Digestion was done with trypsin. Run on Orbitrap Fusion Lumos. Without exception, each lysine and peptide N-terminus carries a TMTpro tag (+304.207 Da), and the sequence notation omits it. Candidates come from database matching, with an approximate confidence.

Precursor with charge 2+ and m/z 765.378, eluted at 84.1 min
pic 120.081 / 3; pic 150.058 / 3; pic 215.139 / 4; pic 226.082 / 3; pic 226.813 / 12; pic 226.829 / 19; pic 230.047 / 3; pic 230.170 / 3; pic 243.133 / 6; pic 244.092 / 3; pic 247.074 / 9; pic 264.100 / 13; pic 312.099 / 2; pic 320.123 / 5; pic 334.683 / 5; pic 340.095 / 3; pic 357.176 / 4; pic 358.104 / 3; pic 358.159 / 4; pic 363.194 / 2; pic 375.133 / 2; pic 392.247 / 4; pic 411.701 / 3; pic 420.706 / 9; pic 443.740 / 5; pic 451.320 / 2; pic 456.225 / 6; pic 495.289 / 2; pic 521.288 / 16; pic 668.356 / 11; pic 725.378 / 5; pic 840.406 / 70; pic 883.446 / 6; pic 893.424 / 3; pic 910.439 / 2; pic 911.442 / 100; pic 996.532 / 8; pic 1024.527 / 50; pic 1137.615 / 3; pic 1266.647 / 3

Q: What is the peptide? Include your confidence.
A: SEFGDAIIENM
Estimated confidence: very strong

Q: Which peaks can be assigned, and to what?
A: immonium F (120.081); y1 (150.058); internal IE-CO (215.139); internal EN-H2O (226.082); internal IE (243.133); internal EN (244.092); y2-NH3 (247.074); y2 (264.100); internal FGD (320.123); internal IEN (357.176); y3-H2O (375.133); b1 (392.247); b2 (521.288); b3 (668.356); b4 (725.378); b5 (840.406); a6 (883.446); b6-H2O (893.424); b6 (911.442); a7 (996.532); b7 (1024.527); b8 (1137.615); b9 (1266.647)

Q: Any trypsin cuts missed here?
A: Count: 0.

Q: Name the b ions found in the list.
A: b1, b2, b3, b4, b5, b6, b7, b8 and b9.

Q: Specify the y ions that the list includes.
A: y1 and y2.